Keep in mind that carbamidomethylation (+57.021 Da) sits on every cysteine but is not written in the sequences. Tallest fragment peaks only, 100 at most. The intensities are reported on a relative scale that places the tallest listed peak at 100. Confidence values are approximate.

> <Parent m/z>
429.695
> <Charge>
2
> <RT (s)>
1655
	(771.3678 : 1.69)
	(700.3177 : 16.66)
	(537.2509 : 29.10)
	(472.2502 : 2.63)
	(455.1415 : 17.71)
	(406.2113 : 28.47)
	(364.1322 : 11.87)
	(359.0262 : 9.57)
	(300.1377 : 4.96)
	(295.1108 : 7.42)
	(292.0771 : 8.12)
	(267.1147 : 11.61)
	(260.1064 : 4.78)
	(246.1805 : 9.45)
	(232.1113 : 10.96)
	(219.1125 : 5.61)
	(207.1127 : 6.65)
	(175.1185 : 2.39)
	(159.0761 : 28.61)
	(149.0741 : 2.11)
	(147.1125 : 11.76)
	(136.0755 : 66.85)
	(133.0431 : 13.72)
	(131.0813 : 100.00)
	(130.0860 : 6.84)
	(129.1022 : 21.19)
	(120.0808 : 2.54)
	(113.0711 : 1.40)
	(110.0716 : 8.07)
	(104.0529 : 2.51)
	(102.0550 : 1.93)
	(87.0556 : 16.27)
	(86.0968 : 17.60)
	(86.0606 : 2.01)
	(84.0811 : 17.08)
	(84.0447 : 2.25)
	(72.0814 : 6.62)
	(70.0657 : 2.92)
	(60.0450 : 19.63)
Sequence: SAYMCVK
Confidence: high
Lower-ranked matches: -
Mods: only the fixed ones
Molecular formula: C36H59N9O11S2
Explained intensity: 81%
Bonds covered: 5 of 6
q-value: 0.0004
Protein match: Alpha-2-macroglobulin (DPMN_107739, A0A9D4K7I7)
Location: 1061-1067
Species: Dreissena polymorpha
Residues the ladder does not order: S1-A2
Assigned peaks:
m/z 147.11: y(1)
m/z 246.18: y(2)
m/z 406.21: y(3)
m/z 537.25: y(4)
m/z 700.32: y(5)
m/z 159.08: b(2)
m/z 129.10: y(1)-H2O
m/z 130.09: y(1)-NH3
m/z 60.05: a(1)
m/z 131.08: a(2)
m/z 232.11: int CV-CO
m/z 260.11: int CV
m/z 267.11: int YM-CO
m/z 292.08: int MC
m/z 295.11: int YM
m/z 455.14: int YMC
m/z 72.08: imm. V
m/z 84.08: imm. K-NH3
m/z 104.05: imm. M
m/z 133.04: imm. C(cam)
m/z 136.08: imm. Y

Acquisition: Sampled organism(s): Dreissena polymorpha. Proteins were digested with trypsin. What were the spectra measured on? Q Exactive.